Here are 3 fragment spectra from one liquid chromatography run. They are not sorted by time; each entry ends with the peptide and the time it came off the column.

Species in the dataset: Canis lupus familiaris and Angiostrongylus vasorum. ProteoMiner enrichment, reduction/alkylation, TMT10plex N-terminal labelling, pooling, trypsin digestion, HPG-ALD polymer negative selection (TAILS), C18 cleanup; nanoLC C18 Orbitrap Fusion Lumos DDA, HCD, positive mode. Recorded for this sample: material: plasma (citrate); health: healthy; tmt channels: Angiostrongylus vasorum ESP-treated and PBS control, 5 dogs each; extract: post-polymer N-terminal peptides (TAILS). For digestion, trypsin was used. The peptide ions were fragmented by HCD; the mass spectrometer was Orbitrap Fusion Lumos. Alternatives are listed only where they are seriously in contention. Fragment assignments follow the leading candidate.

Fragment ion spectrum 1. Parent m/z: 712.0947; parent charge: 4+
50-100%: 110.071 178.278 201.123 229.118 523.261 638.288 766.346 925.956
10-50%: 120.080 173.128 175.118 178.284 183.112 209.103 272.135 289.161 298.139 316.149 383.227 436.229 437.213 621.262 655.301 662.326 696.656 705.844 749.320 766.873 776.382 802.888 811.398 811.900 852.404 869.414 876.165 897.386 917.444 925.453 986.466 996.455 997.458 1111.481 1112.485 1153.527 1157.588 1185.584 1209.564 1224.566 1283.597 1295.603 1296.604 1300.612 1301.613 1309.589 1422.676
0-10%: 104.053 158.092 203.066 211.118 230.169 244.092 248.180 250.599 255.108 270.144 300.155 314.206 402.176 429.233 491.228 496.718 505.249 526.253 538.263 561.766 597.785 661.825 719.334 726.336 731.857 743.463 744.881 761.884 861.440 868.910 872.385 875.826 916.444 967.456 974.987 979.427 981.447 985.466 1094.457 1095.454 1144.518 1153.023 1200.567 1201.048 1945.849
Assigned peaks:
- 175.118: y1+
- 289.161: y2+
- 436.229: y3+
- 523.261: y4+
- 638.288: y5+
- 766.346: y6+
- 897.386: y7+
- 996.455: y8+
- 1111.481: y9+
- 1224.566: y10+
- 1295.603: y11+
- 229.118: b2+
- 316.149: b3+
- 429.233: b4+
- 811.398: b14++
- 925.453: b16++
- 974.987: b17++
- 158.092: y1-NH3+
- 272.135: y2-NH3+
- 505.249: y4-H2O+
- 621.262: y5-NH3+
- 749.320: y6-NH3+
- 979.427: y8-NH3+
- 1094.457: y9-NH3+
- 1300.612: y22-NH3++
- 298.139: b3-H2O+
- 766.873: b13-H2O++
- 802.888: b14-NH3++
- 916.444: b16-H2O++
- 1153.527: b20-NH3++
- 201.123: a2+
- 203.066: int(DS)
- 209.103: int(HA)
- 244.092: int(EN)
- 300.155: int(ALD)
- 314.206: int(SLL)
- 437.213: int(HALD)
- 104.053: imm. M
- 110.071: imm. H
- 120.080: imm. F
- 997.458: y8+ isotope
- 1095.454: y9-NH3+ isotope
- 1112.485: y9+ isotope
- 1296.604: y11+ isotope
Leading candidate: IDSLLENDRQQTHALDVMQDSFNR (near certain)
tR = 77.6 min

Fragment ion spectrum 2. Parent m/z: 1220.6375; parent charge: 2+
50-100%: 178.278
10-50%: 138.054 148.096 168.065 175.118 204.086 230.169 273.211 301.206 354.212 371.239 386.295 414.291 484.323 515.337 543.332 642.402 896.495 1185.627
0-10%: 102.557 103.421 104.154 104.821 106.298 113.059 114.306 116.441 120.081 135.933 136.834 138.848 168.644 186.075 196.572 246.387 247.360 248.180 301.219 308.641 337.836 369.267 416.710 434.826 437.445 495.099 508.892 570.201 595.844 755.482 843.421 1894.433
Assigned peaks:
- 175.118: y1+
- 371.239: y3+
- 484.323: y4+
- 843.421: y7+
- 301.206: b1+
- 414.291: b2+
- 543.332: b3+
- 642.402: b4+
- 755.482: b5+
- 354.212: y3-NH3+
- 273.211: a1+
- 386.295: a2+
- 515.337: a3+
- 230.169: tag ion
Leading candidate: [TMT6plex]-ALEVLQEEDLIDEDDIPVR (near certain)
tR = 110.1 min

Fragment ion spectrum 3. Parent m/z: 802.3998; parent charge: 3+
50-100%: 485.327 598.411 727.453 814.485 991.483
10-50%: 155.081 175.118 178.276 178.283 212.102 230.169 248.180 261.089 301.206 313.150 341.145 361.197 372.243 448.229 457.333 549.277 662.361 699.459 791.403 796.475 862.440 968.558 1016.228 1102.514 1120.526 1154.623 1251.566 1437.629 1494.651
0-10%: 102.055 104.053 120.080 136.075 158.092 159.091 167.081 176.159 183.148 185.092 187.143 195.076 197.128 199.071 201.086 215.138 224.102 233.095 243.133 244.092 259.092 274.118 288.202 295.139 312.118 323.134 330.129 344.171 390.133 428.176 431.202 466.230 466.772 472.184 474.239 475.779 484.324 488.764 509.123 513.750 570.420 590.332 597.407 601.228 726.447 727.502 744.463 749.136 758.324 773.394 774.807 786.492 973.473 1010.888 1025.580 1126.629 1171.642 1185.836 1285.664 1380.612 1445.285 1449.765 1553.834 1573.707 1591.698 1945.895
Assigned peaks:
- 175.118: y1+
- 361.197: y2+
- 448.229: y3+
- 549.277: y4+
- 662.361: y5+
- 791.403: y6+
- 862.440: y7+
- 991.483: y8+
- 1120.526: y9+
- 1251.566: y10+
- 1380.612: y11+
- 1437.629: y12+
- 1494.651: y13+
- 1591.698: y14+
- 301.206: b1+
- 372.243: b2+
- 485.327: b3+
- 598.411: b4+
- 727.453: b5+
- 814.485: b6+
- 968.558: b8+
- 1025.580: b9+
- 1154.623: b10+
- 1285.664: b11+
- 158.092: y1-NH3+
- 344.171: y2-NH3+
- 431.202: y3-NH3+
- 773.394: y6-H2O+
- 973.473: y8-H2O+
- 1102.514: y9-H2O+
- 796.475: b6-H2O+
- 457.333: a3+
- 570.420: a4+
- 699.459: a5+
- 786.492: a6+
- 1126.629: a10+
- 155.081: int(PG)
- 167.081: int(SP-H2O)
- 185.092: int(SP)
- 187.143: int(LT-CO)
- 197.128: int(LT-H2O)
- 201.086: int(EA)
- 212.102: int(PGG)
- 215.138: int(LT)
- 233.095: int(EM-CO)
- 243.133: int(IE)
- 244.092: int(GGE)
- 259.092: int(EE)
- 261.089: int(EM)
- 274.118: int(SW)
- 312.118: int(EEA-H2O)
- 330.129: int(EEA)
- 341.145: int(PGGE)
- 390.133: int(EME)
- 472.184: int(PGGEM)
- 601.228: int(PGGEME)
- 102.055: imm. E
- 104.053: imm. M
- 159.091: imm. W
- 230.169: tag ion
Leading candidate: [TMT6plex]-AAIIESPGGEMEEAELTSWR (near certain)
tR = 96.2 min